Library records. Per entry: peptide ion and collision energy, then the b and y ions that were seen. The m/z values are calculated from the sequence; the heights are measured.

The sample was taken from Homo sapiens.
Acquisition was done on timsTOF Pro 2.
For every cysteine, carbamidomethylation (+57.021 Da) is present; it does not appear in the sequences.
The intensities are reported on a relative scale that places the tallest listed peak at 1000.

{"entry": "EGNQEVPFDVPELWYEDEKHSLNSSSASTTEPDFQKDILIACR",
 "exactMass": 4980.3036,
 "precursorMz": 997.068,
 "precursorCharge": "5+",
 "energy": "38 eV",
 "mz": [301.11, 429.17, 494.78, 519.27, 558.22, 632.35, 632.35, 657.28, 738.39, 853.43, 982.99, 988.56, 1016.43, 1026.51, 1070.02, 1115.50, 1341.60, 1378.71],
 "intensity": [287, 299, 299, 667, 770, 563, 115, 1000, 483, 161, 517, 345, 632, 483, 759, 471, 253, 115],
 "assignment": ["b3+", "b4+", "y8++", "y4+", "b5+", "y10++", "y5+", "b6+", "y12++", "y14++", "y17++", "y8+", "b9+", "y18++", "y19++", "b10+", "b12+", "y11+"]}

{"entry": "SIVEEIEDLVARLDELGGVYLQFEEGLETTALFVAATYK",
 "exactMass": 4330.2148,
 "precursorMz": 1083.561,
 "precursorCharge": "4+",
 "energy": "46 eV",
 "mz": [411.22, 429.23, 652.37, 799.43, 800.40, 856.44, 912.52, 945.48, 970.00, 1084.60, 1185.65, 1314.69, 1427.78],
 "intensity": [156, 156, 453, 1000, 391, 172, 672, 766, 891, 391, 344, 156, 156],
 "assignment": ["y3+", "b4+", "y6+", "y7+", "b7+", "b15++", "y8+", "y17++", "b18++", "y10+", "y11+", "y12+", "y13+"]}

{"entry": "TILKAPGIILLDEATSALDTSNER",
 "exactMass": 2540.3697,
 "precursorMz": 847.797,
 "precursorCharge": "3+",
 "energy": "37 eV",
 "mz": [418.20, 453.22, 454.30, 456.32, 505.24, 510.84, 624.90, 689.42, 704.81, 721.31, 724.94, 794.51, 818.98, 834.40, 905.43, 907.60, 992.46, 1020.68, 1093.51, 1133.77, 1164.55, 1408.62],
 "intensity": [551, 884, 985, 348, 594, 753, 333, 159, 609, 145, 348, 304, 1000, 710, 145, 812, 565, 348, 565, 290, 377, 478],
 "assignment": ["y3+", "y8++", "b9++", "b4+", "y4+", "b10++", "b12++", "b13++", "y13++", "y6+", "b14++", "b8+", "b16++", "y7+", "y8+", "b9+", "y9+", "b10+", "y10+", "b11+", "y11+", "y13+"]}

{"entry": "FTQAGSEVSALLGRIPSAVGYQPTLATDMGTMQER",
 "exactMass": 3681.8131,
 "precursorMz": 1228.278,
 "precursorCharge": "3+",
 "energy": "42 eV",
 "mz": [432.22, 505.24, 563.26, 664.31, 725.84, 789.87, 899.91, 943.01, 949.44, 971.52, 1053.05, 1068.44, 1077.00, 1117.08, 1133.55, 1139.48, 1204.62, 1240.11, 1272.68, 1296.65, 1388.71, 1450.67, 1481.76, 1530.83, 1578.73, 1653.83],
 "intensity": [143, 130, 624, 493, 455, 740, 559, 766, 143, 480, 130, 130, 610, 766, 286, 260, 896, 403, 273, 1000, 520, 143, 520, 571, 325, 182],
 "assignment": ["y3+", "b5+", "y4+", "y5+", "y13++", "y14++", "y16++", "b19++", "y17++", "b20++", "b21++", "y9+", "y20++", "b22++", "y21++", "y10+", "b12+", "y23++", "b25++", "y24++", "y26++", "y13+", "y28++", "b15+", "y14+", "y32++"]}

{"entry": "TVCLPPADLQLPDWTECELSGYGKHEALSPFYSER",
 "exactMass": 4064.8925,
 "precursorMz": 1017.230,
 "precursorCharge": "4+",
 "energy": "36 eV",
 "mz": [361.15, 474.24, 571.29, 967.49, 1198.57],
 "intensity": [1000, 361, 434, 723, 434],
 "assignment": ["b3+", "b4+", "b5+", "b9+", "y10+"]}

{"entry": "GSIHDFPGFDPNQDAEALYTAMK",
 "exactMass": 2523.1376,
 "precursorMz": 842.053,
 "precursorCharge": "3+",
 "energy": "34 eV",
 "mz": [395.20, 537.24, 613.30, 642.79, 657.30, 706.82, 726.35, 783.86, 797.42, 926.47, 958.44, 997.50, 1073.47],
 "intensity": [316, 474, 253, 1000, 242, 105, 663, 421, 105, 326, 526, 116, 547],
 "assignment": ["b4+", "b10++", "y5+", "b12++", "b6+", "b13++", "y13++", "y14++", "y7+", "y8+", "b9+", "y9+", "b10+"]}

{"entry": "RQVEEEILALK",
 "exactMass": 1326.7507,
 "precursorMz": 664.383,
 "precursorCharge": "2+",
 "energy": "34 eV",
 "mz": [260.20, 331.23, 384.24, 444.32, 513.28, 557.40, 642.32, 686.44, 771.36, 815.49, 884.45, 997.53, 1043.60, 1068.57, 1181.65],
 "intensity": [823, 645, 194, 387, 161, 177, 984, 613, 839, 436, 1000, 194, 581, 807, 807],
 "assignment": ["y2+", "y3+", "b3+", "y4+", "b4+", "y5+", "b5+", "y6+", "b6+", "y7+", "b7+", "b8+", "y9+", "b9+", "b10+"]}